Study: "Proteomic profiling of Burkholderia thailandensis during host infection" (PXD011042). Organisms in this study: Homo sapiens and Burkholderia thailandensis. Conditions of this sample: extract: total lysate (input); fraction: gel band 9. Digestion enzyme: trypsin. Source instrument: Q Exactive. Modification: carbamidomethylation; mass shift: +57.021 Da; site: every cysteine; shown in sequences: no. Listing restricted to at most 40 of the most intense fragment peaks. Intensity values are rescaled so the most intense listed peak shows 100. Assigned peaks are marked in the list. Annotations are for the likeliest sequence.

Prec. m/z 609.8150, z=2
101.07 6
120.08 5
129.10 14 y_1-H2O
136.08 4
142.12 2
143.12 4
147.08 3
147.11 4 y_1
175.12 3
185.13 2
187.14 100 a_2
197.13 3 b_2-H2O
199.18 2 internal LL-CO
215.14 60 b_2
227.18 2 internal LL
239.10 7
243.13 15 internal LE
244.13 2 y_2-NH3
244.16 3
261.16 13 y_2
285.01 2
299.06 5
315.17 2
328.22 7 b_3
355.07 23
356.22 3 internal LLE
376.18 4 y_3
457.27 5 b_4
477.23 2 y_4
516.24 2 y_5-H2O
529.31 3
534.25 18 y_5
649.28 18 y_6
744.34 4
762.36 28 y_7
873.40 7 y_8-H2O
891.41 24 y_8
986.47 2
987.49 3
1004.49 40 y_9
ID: TLLELDGTDNK (99%)
Modifications: none; Formula: C51H87N13O21; Mass error: +1.2 ppm; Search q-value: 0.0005; Stretches of unproven order: T1-L2